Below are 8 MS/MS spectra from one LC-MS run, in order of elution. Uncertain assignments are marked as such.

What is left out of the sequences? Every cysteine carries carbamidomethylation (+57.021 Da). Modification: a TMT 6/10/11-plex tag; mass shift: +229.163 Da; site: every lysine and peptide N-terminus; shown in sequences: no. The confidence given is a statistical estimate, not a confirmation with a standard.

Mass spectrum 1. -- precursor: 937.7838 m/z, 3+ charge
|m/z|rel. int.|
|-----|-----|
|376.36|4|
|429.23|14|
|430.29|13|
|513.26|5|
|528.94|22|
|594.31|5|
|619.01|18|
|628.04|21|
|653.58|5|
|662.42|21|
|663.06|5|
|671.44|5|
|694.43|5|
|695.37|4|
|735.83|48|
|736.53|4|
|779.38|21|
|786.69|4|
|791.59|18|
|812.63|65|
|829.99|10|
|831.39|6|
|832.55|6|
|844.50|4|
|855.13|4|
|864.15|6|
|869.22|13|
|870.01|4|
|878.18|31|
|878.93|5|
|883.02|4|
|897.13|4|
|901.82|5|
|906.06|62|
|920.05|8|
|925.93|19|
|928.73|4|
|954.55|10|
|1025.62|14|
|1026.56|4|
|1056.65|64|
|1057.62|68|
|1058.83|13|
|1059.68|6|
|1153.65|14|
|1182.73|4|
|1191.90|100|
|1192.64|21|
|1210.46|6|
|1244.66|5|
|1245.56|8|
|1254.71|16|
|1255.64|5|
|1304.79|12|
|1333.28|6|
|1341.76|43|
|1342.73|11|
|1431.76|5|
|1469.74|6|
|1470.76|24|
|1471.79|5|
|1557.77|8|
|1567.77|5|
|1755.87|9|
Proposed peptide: QQAAYYAQTSPQ(deam)GMPQHPPAPQGQ
Match probability: 0.90
Explained peaks: 429.23 y4, 694.43 y7 +PPA, 831.39 y8 +H, 1056.65 y10 +PQ, 528.94 y10 2+, 594.31 y11 2+ +M, 1244.66 y12 +G, 1470.76 y14 +PQ(deam), 735.83 y14 2+, 1557.77 y15 +S, 779.38 y15 2+, 829.99 y16 2+ +T, 791.59 b5, 954.55 b6 +Y, 1025.62 b7 +A, 1153.65 b8 +Q, 1254.71 b9 +T, 628.04 b9 2+, 1341.76 b10 +S, 671.44 b10 2+, 1567.77 b12 +PQ(deam), 812.63 b13 2+ +G, 1755.87 b14 +M, 878.18 b14 2+, 1191.90 b20 2+, 1304.79 b22 2+ +PQ, 1333.28 b23 2+ +G, 1026.56 b7 isotope, 1255.64 b9 isotope, 1342.73 b10 isotope, 1471.79 y14 isotope

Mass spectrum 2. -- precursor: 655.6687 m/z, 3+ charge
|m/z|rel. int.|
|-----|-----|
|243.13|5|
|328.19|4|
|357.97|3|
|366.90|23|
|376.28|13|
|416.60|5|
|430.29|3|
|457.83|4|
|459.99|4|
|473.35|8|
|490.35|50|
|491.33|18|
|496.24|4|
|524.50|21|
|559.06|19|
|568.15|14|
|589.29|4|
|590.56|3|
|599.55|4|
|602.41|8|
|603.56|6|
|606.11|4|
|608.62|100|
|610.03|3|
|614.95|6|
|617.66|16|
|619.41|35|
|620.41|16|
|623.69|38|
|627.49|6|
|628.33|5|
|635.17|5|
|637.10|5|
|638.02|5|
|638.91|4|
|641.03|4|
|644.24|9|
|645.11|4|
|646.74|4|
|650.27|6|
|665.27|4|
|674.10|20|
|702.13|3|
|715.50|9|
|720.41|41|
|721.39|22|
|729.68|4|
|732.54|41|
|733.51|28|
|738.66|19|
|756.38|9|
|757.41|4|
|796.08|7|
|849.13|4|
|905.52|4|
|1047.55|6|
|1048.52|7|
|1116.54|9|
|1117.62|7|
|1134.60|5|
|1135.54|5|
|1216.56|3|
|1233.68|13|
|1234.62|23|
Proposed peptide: TEEMPN(deam)DSVLENK
Match probability: 0.95
Explained peaks: 376.28 y1 +K, 490.35 y2 +N, 619.41 y3 +E, 732.54 y4 +L, 366.90 y4 2+, 459.99 y6 2+ +SV, 623.69 y9 2+ +PN(deam)D, 589.29 b3 +TEE, 720.41 b4 +M, 1047.55 b7 +PN(deam)D, 524.50 b7 2+, 1134.60 b8 +S, 568.15 b8 2+, 1233.68 b9 +V, 617.66 b9 2+, 674.10 b10 2+ +L, 738.66 b11 2+ +E, 473.35 y2-NH3, 602.41 y3-NH3, 715.50 y4-NH3, 457.83 b6-H2O 2+, 1116.54 b8-H2O, 559.06 b8-H2O 2+, 1216.56 b9-NH3, 608.62 b9-H2O 2+, 491.33 y2 isotope, 620.41 y3 isotope, 721.39 b4 isotope, 1117.62 b8-H2O isotope, 1135.54 b8 isotope

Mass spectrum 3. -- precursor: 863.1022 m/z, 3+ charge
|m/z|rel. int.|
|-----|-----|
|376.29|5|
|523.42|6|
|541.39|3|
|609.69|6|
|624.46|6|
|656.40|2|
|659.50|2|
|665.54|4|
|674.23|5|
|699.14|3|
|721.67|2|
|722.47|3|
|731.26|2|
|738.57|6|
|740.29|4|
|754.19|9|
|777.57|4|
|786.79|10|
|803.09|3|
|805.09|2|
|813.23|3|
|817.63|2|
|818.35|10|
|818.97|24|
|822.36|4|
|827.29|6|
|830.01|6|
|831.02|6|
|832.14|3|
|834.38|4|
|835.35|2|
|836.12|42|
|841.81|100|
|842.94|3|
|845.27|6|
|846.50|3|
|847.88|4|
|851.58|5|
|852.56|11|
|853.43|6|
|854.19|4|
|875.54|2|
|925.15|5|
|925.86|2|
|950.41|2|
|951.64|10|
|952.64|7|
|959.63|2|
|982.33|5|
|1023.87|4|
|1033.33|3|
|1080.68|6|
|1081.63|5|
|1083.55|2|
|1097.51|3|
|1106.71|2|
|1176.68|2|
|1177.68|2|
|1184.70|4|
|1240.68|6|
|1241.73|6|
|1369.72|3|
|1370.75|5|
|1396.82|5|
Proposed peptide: ASQM(ox)IVSYDEHEVNNTFK isolated at M+1
Match probability: 0.90
Explained peaks: 376.29 y1 +K, 523.42 y2 +F, 624.46 y3 +T, 738.57 y4 +N, 852.56 y5 +N, 951.64 y6 +V, 1080.68 y7 +E, 875.54 b6, 1240.68 b9 +SYD, 1369.72 b10 +E, 754.19 b11 2+ +H, 818.35 b12 2+ +E, 925.15 b14 2+ +VN, 853.43 y5 isotope, 952.64 y6 isotope, 1081.63 y7 isotope

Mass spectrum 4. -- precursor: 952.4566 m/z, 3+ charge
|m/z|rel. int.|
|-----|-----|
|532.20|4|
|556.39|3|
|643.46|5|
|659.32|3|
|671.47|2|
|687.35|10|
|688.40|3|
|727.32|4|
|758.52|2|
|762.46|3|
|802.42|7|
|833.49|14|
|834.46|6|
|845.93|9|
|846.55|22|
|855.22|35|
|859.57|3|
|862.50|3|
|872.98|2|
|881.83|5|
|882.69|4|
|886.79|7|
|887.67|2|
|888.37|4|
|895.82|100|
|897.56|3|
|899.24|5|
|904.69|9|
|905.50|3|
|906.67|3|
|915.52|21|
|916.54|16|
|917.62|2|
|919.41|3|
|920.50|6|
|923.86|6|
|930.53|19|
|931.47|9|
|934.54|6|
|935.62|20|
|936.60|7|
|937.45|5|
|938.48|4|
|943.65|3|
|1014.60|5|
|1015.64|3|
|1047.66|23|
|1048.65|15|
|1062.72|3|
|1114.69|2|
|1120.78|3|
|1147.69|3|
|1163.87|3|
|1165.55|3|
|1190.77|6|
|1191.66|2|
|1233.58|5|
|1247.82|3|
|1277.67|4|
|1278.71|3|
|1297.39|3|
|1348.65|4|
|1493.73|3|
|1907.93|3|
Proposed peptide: TGSPSSSASACSPGGMLSSAGGAPEGK isolated at M+2
Match probability: 0.30
Explained peaks: 915.52 y8, 1233.58 y25 2+, 833.49 b7, 904.69 b8 +A, 897.56 y8-H2O, 687.35 y13-H2O 2+ or y13-NH3 2+, 834.46 b7 isotope, 905.50 b8 isotope, 916.54 y8 isotope

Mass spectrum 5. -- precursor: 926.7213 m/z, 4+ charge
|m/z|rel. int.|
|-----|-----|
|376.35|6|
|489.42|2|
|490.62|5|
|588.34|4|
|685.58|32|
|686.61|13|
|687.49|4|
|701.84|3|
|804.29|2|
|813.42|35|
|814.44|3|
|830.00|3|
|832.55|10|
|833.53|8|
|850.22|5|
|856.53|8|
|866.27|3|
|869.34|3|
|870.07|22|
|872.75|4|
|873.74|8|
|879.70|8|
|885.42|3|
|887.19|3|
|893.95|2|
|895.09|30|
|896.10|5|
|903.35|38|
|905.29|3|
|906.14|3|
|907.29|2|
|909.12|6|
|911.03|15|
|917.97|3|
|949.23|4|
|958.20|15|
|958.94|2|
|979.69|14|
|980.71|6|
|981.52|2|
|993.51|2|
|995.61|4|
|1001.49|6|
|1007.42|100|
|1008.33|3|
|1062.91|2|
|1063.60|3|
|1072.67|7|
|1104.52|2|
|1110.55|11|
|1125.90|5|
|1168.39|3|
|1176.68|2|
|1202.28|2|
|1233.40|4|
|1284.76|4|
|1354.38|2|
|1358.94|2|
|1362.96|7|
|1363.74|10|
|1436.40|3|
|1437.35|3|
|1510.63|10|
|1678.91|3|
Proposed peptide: NYSEGLTMHTHIVSTSNFSETSAFM(ox)PVLK isolated at M+1
Match probability: 0.98
Explained peaks: 376.35 y1 +K, 489.42 y2 +L, 685.58 y4 +PV, 832.55 y5 +M(ox), 979.69 y6 +F, 1363.74 b10, 1233.40 b20 2+, 856.53 b21 3+ +T, 1362.96 b23 2+ +SA, 1436.40 b24 2+ +F, 958.20 b24 3+, 686.61 y4 isotope, 980.71 y6 isotope

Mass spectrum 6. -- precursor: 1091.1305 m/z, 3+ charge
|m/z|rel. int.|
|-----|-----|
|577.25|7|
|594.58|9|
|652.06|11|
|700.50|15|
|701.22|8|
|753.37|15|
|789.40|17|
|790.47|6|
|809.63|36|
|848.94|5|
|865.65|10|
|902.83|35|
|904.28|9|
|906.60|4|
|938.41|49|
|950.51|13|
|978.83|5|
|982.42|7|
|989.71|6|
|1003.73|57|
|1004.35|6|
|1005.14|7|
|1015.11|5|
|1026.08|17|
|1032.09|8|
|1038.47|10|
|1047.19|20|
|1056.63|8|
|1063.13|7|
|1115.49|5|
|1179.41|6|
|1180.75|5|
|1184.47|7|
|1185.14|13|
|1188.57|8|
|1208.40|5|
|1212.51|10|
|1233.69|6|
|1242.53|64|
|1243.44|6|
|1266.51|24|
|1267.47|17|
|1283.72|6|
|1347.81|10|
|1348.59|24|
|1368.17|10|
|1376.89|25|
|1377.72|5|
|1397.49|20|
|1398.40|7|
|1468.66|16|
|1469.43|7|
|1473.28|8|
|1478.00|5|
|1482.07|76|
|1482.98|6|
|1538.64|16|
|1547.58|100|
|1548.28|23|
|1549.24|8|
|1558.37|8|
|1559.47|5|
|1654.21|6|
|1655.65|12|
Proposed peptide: IEHTYTGGVDSDLGEAMSDCDPDGPLMC
Match probability: 0.90
Explained peaks: 577.25 y5, 789.40 y7 +PD, 904.28 y8 +D, 1179.41 y10 +DC, 1266.51 y11 +S, 1397.49 y12 +M, 1468.66 y13 +A, 594.58 b9 2+, 652.06 b10 2+ +D, 809.63 b13 2+ +SDL, 902.83 b15 2+ +GE, 938.41 b16 2+ +A, 1003.73 b17 2+ +M, 1047.19 b18 2+ +S, 1184.47 b20 2+ +DC, 1242.53 b21 2+ +D, 1376.89 b24 2+ +PDG, 1482.07 b26 2+ +PL, 1547.58 b27 2+ +M, 790.47 y7 isotope, 1267.47 y11 isotope, 1398.40 y12 isotope

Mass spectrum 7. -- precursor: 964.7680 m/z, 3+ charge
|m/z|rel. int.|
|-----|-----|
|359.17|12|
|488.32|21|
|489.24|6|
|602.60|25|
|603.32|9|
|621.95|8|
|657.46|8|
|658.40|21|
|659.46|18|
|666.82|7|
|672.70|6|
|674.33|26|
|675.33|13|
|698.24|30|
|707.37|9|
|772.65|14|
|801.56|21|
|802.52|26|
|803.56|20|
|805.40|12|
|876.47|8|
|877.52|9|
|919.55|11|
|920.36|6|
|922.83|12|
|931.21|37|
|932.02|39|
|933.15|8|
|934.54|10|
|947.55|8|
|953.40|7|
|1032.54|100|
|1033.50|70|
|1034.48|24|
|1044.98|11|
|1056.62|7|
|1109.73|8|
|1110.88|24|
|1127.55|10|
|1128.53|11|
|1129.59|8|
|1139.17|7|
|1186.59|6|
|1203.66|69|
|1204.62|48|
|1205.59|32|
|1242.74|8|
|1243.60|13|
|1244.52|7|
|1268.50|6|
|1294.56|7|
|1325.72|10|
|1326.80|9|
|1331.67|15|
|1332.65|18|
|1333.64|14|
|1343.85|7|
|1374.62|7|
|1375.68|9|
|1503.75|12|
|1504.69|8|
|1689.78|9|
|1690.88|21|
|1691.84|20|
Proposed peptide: EES(ph)TYLPLTSMQPTEAMGEEPSR
Match probability: 0.75
Not ruled out: EEST(ph)YLPLTSMQPTEAMGEEPSR (0.20)
Explained peaks (first sequence): 359.17 y3 +PSR, 674.33 y6 +GEE, 805.40 y7 +M, 876.47 y8 +A, 602.60 y11 2+ +PTE, 1331.67 y12 +Q, 931.21 y17 2+, 919.55 b5, 1032.54 b6 +L, 1242.74 b8 +PL, 621.95 b8 2+, 1343.85 b9 +T, 1689.78 b12 +SMQ, 1186.59 y11-NH3, 658.40 b4-H3PO4, 934.54 b6-H3PO4, 1325.72 b9-H2O, 772.65 b11-H2O 2+, 488.32 y4 or b2, 657.46 y12-H2O 2+ or y6-NH3, 932.02 parent-H3PO4 3+, 675.33 y6 isotope, 920.36 b5 isotope, 1033.50 b6 isotope, 1326.80 b9-H2O isotope

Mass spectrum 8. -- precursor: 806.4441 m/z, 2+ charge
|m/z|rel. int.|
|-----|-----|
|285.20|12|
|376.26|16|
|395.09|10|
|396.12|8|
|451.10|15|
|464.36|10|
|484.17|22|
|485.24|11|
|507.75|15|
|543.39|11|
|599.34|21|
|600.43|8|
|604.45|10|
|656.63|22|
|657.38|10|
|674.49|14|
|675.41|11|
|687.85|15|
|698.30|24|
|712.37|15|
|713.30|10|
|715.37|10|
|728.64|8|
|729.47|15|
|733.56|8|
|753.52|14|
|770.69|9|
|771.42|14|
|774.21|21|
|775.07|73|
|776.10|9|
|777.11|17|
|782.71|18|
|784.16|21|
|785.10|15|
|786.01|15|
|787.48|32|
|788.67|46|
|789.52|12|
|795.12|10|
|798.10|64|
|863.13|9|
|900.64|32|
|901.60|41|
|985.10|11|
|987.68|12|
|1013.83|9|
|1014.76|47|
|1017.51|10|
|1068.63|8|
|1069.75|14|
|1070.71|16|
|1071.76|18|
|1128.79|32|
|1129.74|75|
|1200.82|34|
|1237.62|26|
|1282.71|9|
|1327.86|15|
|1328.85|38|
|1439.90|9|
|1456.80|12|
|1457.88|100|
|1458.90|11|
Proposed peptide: TLTELILDAQEH
Match probability: 0.99
Explained peaks: 285.20 y2 +EH, 484.17 y4 +AQ, 599.34 y5 +D, 712.37 y6 +L, 674.49 b4, 787.48 b5 +L, 900.64 b6 +I, 1013.83 b7 +L, 1128.79 b8 +D, 1327.86 b10 +AQ, 1456.80 b11 +E, 656.63 b4-H2O, 1439.90 b11-NH3, 600.43 y5 isotope

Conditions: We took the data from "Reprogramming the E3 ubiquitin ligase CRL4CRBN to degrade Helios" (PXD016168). Organism: Homo sapiens. Experimental condition: run type: fraction series; strain: Jurkat; material: cells; health: T-cell acute lymphoblastic leukemia cell line; time: 4 hours; tmt channels: vehicle (DMSO) x3, ALV1 1 µM, ALV2 1 µM; fraction: 16. Cleaved with trypsin. Instrument: Orbitrap Fusion Lumos, CID. MS2 resolution: low (0.5 m/z tolerance).